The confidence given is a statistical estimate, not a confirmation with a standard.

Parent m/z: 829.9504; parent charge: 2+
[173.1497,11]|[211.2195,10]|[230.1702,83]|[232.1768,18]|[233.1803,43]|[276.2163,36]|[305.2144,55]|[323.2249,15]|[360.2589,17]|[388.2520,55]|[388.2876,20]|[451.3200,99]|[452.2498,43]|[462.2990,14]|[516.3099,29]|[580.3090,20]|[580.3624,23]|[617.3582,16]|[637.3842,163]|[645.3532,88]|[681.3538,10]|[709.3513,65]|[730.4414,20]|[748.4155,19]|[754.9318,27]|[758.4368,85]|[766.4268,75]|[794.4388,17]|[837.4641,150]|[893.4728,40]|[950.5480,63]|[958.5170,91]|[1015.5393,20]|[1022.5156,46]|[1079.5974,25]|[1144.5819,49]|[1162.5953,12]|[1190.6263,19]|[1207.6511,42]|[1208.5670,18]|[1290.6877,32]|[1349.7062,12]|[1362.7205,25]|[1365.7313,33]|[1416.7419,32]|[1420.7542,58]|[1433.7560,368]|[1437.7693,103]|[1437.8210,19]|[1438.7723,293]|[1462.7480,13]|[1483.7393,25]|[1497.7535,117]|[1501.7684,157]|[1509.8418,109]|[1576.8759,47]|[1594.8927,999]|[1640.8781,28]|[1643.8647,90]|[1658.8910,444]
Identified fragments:
mz,ion
1658.89,parent
637.38,y3
837.46,y5
451.32,y1
958.52,b6-CH4SO
645.35,b3-CH4SO
758.44,b4-CH4SO
766.43,y4
709.35,b3
950.55,y6
305.21,tag ion
1144.58,b8-CH4SO
1022.52,b6
452.25,b1
1207.65,y8
893.47,b5
516.31,b2-CH4SO
1079.60,y7
580.36,y2
580.31,b2
1015.54,b7-CH4SO
1190.63,y8-NH3
748.42,y4-H2O
681.35,a3
Likeliest peptide: (+304.21)-M(+15.99)QEIAEGEK(+304.21), firm
Chemical formula: C58[13C]14H121N13[15N]4O24S | Calculated monoisotopic mass: 1657.8842 Da | Share of listed intensity explained: 37% | Cleavages seen: 8 of 8 | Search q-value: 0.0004 | Measured neutral mass: 1657.886 Da | Residues the ladder does not order: none

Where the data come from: The analysed material came from Python bivittatus. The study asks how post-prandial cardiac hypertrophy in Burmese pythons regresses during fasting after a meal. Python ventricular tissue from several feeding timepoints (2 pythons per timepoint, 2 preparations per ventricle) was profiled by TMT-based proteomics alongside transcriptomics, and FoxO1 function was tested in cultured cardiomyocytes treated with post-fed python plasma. Experimental condition: material: heart ventricle tissue; mixed: pooled feeding timepoints (TMT multiplex). Proteins were proteolysed with trypsin. Measurements were performed with Q Exactive HF-X as the instrument. Fragment m/z values are singly charged equivalents where a charge could be assigned, and as recorded otherwise.